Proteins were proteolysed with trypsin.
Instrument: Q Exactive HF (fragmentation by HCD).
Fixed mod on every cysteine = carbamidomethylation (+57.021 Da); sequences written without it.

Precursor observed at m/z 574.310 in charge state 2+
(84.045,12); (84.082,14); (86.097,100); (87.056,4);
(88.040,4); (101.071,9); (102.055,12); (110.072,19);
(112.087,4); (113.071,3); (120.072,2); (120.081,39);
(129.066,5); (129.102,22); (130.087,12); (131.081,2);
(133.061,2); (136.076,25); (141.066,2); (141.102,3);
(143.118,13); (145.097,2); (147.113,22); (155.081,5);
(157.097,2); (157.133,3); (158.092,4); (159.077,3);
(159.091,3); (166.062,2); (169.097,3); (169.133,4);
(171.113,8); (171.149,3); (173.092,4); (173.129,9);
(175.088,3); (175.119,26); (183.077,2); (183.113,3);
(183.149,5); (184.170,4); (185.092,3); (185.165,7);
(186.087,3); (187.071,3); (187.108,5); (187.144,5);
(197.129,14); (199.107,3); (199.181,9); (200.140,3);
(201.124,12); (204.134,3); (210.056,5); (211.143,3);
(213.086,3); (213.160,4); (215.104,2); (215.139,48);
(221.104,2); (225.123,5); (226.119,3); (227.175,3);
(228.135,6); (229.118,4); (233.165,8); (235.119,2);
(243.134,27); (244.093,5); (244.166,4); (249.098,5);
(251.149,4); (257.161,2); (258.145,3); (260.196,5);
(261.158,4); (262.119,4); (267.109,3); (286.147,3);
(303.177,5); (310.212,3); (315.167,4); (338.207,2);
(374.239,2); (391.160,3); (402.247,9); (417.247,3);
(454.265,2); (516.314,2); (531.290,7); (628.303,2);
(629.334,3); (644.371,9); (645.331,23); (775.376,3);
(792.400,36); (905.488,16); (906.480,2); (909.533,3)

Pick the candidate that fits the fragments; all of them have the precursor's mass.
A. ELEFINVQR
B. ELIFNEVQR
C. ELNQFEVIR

Chosen: B (ELIFNEVQR). Series b and y, matched ions: 5 for A, 8 for B and 4 for C.

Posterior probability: 99%
Explained peaks: imm(E-H2O) 84.05; imm(L/I) 86.10; imm(N) 87.06; imm(Q) 101.07; a_1 102.06; imm(R-NH3) 112.09; imm(F) 120.08; y_1-NH3 158.09; y_1 175.12; internal-LI-CO 199.18; internal-VQ-CO 200.14; internal-EV-CO 201.12; a_2 215.14; b_2-H2O 225.12; internal-LI 227.18; internal-VQ 228.14; internal-EV 229.12; internal-IF-CO 233.17; b_2 243.13; internal-NE 244.09; internal-IF 261.16; internal-FN 262.12; y_2-NH3 286.15; y_2 303.18; b_3-H2O 338.21; internal-FNE 391.16; y_3 402.25; y_4 531.29; y_5-NH3 628.30; y_5 645.33; y_6-NH3 775.38; y_6 792.40; y_7 905.49